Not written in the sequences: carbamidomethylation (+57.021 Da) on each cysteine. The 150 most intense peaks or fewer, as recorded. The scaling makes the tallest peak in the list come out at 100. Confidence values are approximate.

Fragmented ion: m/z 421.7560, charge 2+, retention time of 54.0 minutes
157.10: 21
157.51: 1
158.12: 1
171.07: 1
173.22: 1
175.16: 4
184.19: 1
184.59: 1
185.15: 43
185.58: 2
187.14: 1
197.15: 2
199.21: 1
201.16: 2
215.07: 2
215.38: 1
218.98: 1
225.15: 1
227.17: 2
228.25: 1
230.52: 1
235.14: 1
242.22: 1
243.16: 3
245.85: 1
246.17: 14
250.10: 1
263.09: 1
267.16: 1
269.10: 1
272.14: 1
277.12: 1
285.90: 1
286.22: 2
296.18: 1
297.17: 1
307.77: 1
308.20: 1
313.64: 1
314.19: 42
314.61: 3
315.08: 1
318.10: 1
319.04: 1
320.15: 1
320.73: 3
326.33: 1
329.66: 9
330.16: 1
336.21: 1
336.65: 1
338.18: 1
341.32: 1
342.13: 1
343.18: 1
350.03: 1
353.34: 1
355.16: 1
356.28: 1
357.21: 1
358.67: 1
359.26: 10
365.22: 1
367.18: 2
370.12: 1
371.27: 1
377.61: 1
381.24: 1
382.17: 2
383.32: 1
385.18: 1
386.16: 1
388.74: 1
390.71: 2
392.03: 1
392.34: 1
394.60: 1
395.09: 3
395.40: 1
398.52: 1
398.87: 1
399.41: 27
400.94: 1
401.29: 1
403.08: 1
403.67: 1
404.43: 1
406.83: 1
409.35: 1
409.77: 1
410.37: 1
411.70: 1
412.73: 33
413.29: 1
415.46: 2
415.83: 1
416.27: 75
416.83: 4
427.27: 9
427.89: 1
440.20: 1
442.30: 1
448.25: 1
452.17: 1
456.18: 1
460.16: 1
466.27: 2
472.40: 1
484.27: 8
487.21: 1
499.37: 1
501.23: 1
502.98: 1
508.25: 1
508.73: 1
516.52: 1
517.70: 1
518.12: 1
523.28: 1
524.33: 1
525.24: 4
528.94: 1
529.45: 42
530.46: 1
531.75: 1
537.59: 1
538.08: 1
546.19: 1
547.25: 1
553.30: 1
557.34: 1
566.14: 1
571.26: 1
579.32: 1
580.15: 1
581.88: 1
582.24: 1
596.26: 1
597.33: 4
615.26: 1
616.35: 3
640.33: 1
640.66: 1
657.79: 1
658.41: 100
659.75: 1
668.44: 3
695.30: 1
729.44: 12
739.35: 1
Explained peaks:
175.16 y1 +R
246.17 y2 +A
359.26 y3 +L
416.27 y4 +G
529.45 y5 +I
658.41 y6 +E
329.66 y6^2
729.44 y7 +A
185.15 b2 +LA
314.19 b3 +E
427.27 b4 +I
484.27 b5 +G
597.33 b6 +L
668.44 b7 +A
320.73 y6-H2O^2
286.22 a3
157.10 a2 or y1-H2O
412.73 prec-H2O^2
530.46 y5 M+1
Plausible peptides:
1. LAEIGLAR 0.99
Modifications: none
Calculated mass: 841.5022 Da
Precursor mass error: -5.6 ppm
Intensity explained: 76%
Taxon: Prymnesium parvum
Neutral mass: 841.497 Da
Residues whose order the peaks leave open: none

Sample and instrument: The sample analysed here came from Prymnesium parvum. Recorded for this sample: strain: 12B1; material: lyophilized cell pellet; extract: tryptic peptides (urea/SDS lysate). Proteolytic enzyme: trypsin. Fragmentation by CID; spectra measured on Orbitrap Fusion. The fragment scans are low resolution (about ±0.5 m/z).